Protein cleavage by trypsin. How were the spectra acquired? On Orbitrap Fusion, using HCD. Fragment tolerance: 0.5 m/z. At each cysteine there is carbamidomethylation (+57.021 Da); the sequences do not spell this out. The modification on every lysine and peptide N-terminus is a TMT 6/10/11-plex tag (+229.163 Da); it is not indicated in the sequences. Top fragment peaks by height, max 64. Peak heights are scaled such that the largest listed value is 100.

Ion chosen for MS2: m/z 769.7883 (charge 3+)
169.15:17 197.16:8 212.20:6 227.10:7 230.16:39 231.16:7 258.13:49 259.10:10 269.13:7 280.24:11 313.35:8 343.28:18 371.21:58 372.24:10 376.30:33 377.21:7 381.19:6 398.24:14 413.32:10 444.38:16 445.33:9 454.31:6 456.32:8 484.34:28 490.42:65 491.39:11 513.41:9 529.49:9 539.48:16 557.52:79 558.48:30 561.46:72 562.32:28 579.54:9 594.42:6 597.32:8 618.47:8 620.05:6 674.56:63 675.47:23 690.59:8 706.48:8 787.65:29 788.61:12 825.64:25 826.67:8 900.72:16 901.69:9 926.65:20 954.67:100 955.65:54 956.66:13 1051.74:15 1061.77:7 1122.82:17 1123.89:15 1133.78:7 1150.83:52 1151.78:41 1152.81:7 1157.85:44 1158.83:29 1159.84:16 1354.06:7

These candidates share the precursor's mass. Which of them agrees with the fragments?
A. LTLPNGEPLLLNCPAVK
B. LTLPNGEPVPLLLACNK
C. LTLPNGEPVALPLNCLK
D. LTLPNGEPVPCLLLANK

D
Matched b and y ions: 8 for A, 12 for B, 11 for C and 16 for D.

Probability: 0.99
Ions assigned: 954.67 (b7); 557.52 (b3); 561.46 (y3); 490.42 (y2); 674.56 (y4); 955.65 (b7 M+1); 1150.83 (b9); 1157.85 (y8); 1151.78 (b9 M+1); 376.30 (y1); 558.48 (b3 M+1); 1158.83 (y8 M+1); 787.65 (y5); 562.32 (y3 M+1); 825.64 (b6); 675.47 (y4 M+1); 926.65 (a7); 343.28 (b1); 539.48 (b3-18); 900.72 (y6); 444.38 (b2); 1051.74 (b8); 788.61 (y5 M+1); 491.39 (y2 M+1); 413.32 (b6^2); 901.69 (y6 M+1); 579.54 (y8^2); 529.49 (a3); 826.67 (b6 M+1); 1354.06 (y10); 377.21 (y1 M+1); 1133.78 (b9-17); 620.05 (y9-18^2)